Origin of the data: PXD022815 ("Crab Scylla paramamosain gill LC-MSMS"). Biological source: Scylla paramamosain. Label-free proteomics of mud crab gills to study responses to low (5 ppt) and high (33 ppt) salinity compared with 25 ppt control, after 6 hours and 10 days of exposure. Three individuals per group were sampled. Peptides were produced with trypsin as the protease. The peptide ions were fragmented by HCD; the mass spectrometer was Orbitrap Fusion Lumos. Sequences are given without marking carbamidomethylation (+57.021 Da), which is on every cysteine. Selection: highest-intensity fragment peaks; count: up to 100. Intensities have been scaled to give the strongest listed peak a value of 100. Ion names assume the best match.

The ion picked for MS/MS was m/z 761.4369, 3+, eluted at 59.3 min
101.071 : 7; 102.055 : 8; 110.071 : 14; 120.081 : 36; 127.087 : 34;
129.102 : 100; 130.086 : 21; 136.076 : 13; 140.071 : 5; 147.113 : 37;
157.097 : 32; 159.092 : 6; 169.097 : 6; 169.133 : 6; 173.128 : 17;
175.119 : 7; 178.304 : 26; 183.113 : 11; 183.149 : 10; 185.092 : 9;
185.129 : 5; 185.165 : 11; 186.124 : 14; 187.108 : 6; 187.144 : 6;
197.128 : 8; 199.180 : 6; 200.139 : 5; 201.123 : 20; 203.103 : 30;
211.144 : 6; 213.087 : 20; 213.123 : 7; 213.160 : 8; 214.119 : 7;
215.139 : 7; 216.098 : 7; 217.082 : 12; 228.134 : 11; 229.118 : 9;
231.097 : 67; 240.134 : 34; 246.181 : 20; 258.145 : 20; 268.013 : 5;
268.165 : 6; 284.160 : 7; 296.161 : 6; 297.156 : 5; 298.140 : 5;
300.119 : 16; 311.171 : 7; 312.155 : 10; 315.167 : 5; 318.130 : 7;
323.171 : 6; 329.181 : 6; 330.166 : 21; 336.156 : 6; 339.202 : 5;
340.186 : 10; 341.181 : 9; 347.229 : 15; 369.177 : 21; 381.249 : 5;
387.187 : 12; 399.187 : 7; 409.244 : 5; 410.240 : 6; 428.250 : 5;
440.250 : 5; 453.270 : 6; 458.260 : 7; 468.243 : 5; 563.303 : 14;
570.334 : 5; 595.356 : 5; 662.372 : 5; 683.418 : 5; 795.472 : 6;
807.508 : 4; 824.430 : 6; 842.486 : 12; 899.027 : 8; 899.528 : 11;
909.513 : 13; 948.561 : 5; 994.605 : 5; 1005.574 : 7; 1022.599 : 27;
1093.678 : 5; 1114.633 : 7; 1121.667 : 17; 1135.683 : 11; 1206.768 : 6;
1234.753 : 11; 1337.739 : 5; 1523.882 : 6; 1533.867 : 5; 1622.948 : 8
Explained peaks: {"102.055": "Imm-E", "129.102": "a2", "130.086": "y1-NH3", "147.113": "y1", "157.097": "b2", "240.134": "b3-H2O", "246.181": "y2", "258.145": "b3", "297.156": "int. NTV-H2O", "300.119": "int. SET-H2O", "311.171": "int. LNT-H2O", "312.155": "int. VTE-H2O", "315.167": "int. NTV", "318.130": "int. SET", "329.181": "int. LNT", "330.166": "int. VTE", "340.186": "int. PIE", "347.229": "y3", "369.177": "b4-H2O", "387.187": "b4", "428.250": "int. VLNT", "453.270": "int. PIEI", "458.260": "y4-H2O", "468.243": "b5-H2O", "563.303": "y5", "662.372": "y6", "842.486": "y15(2+)", "899.027": "y16(2+)", "899.528": "y16(2+) M+1", "948.561": "y17(2+)", "1114.633": "y10"}
Ranking:
1. GVTEVLNTVVRPIEIVSETVK, probability 99%
PTMs: none
Chemical formula: C101H176N26O33
Calculated mass: 2281.2893 Da
Source protein: Proteasome subunit beta (O3P69_013963, A0AAW0STV1)
Protein positions: 244-264
Taxon: Scylla paramamosain
Precursor neutral mass: 2281.289 Da
Residues whose order the peaks leave open: G1-V2, N7-R11, P12-I15, S17-E18